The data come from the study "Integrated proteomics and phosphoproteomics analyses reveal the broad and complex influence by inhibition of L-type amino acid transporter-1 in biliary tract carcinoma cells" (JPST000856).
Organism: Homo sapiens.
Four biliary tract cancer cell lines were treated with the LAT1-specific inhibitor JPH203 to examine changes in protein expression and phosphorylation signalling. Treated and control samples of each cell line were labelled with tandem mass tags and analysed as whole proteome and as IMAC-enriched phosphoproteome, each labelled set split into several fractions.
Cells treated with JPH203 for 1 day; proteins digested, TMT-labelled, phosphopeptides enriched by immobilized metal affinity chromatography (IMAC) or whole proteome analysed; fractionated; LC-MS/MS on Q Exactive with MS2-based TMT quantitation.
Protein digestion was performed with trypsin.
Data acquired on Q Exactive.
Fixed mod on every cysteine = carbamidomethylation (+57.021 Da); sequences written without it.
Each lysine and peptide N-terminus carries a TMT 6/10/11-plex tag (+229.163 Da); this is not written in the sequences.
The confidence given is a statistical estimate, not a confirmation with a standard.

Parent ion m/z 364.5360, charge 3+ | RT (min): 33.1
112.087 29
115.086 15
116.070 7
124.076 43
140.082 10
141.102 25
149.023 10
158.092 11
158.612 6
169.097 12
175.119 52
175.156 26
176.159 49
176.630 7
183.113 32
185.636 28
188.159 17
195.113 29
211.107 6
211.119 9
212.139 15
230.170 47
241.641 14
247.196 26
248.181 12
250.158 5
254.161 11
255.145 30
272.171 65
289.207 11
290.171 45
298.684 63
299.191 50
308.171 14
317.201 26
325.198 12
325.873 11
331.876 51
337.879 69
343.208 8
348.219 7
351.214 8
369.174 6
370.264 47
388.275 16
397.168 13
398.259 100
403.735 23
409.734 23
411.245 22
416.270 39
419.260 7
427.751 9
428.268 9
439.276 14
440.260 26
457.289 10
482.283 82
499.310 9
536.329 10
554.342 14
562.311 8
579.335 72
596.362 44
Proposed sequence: S[Phospho]PAVRPR
Confidence in the match: 98%
Other contenders: none
Mods: phosphorylation on S1; Mass error: +0.9 ppm; Intensity explained: 22%; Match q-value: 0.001; From protein: Microtubule-associated serine/threonine-protein kinase 1 (MAST1, Q9Y2H9); Organism: Homo sapiens; Residues whose order the peaks leave open: P2-V4
Interpreted peaks:
m/z 272.17: y2+
m/z 175.12: y1+
m/z 331.88: prec-H3PO4+++
m/z 230.17: whole tag
m/z 255.15: y2-NH3+
m/z 112.09: Imm-R-NH3
m/z 411.25: y3-NH3+
m/z 397.17: b1+
m/z 254.16: y2-H2O+
m/z 158.09: y1-NH3+
m/z 428.27: y3+
m/z 348.22: y6++
m/z 369.17: a1+